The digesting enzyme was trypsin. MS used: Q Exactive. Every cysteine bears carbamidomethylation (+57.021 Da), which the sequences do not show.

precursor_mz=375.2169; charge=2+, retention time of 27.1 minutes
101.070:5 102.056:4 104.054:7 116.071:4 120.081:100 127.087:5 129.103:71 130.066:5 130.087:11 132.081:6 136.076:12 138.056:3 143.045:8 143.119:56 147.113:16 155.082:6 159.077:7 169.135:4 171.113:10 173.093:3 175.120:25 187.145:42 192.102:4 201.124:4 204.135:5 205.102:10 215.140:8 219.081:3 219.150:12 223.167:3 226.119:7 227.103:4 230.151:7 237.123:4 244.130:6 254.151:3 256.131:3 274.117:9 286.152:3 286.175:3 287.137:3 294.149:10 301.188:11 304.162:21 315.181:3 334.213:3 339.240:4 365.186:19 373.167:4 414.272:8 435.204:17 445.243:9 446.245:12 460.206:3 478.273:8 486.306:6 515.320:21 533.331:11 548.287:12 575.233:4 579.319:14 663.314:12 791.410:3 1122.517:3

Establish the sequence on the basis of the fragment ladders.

Since the precursor at m/z 375.2169 has charge 2+, its neutral mass is 748.419 Da.

y fragments, read from the C-terminus, starting with one water and one proton (19.018):
y1 147.113: +128.095 = K
y2 294.149: +147.036 = M(+15.99)
y3 365.186: +71.037 = A
y4 478.273: +113.087 = L/I
y5 579.319: +101.046 = T
Last y ion to MH+: 170.11 = a gap that fits A + V, or G + L/I (order open)

From these steps alone: {170.11}TLAM[Oxidation]K. Read L as L or I.

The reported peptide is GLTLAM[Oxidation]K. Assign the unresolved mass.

Gap 170.11 -> GL (170.106)
Total: 748.415 Da calculated, 748.419 Da from the precursor.

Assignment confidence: very high
Fragment matches:
imm. M	104.05
y1-H2O	129.10
y1-NH3	130.09
a2	143.12
y1	147.11
b2	171.11
y2-CH4SO	230.15
b3-H2O	254.15
int TLA	286.18
y2	294.15
y3-CH4SO	301.19
y3	365.19
y4-CH4SO	414.27
y4	478.27
y5-CH4SO	515.32
y5	579.32
Further peaks fit a co-eluting peptide: FVKDTDKDIMER/4 at m/z 374.94, with y1 175.12, y2 304.16, y3 435.20, y4 548.29, y5 663.31, y6 791.41, y9 1122.52